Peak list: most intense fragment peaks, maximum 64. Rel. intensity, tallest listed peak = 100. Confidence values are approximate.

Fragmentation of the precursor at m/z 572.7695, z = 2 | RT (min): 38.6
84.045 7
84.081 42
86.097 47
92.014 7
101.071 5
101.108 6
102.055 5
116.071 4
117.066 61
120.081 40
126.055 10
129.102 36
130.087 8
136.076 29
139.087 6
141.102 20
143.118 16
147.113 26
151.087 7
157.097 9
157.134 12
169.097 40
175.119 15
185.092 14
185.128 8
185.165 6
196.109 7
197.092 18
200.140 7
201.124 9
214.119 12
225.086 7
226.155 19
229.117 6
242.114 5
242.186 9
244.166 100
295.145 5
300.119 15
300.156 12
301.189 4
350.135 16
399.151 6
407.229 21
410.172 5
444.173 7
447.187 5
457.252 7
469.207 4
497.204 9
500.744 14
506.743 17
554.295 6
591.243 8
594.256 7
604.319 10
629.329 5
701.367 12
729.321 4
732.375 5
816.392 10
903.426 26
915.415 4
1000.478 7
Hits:
  (cam)-SPSDFFYPK | probable, 90%
Mods: carbamidomethylation on the N-terminus
Formula: C55H73N11O16
Calculated monoisotopic mass: 1143.5237 Da
Error: +0.7 ppm
Bond coverage: 8 of 8
Peak assignments: 84.08 K-NH3 immonium | 101.11 K immonium | 117.07 a(1) | 120.08 F immonium | 129.10 y(1)-H2O | 130.09 y(1)-NH3 | 136.08 Y immonium | 147.11 y(1) | 157.10 int(PS-CO) | 185.09 int(PS) | 214.12 a(2) | 226.16 y(2)-H2O | 242.11 b(2) | 244.17 y(2) | 295.15 int(FF) | 300.12 int(PSD) | 350.14 int(SDF) | 407.23 y(3) | 410.17 int(DFF) | 444.17 b(4) | 447.19 int(PSDF) | 497.20 int(SDFF) | 500.74 y(8)²⁺ | 554.30 y(4) | 591.24 b(5) | 594.26 int(PSDFF) | 701.37 y(5) | 816.39 y(6) | 903.43 y(7) | 1000.48 y(8)

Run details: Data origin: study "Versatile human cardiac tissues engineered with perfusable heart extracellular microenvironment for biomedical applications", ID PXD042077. Organism(s): Sus scrofa domesticus. Decellularized porcine heart extracellular matrix (HEM) hydrogel, used as a scaffold for engineered human cardiac tissues, was profiled by bottom-up proteomics. The design tests reproducibility across production batches from one donor (A#1–A#3) and across different donor hearts (A, B, C). Experimental condition: material: decellularized heart extracellular matrix hydrogel. The protease used was trypsin. Fragment spectra were generated by HCD and measured on Q Exactive HF.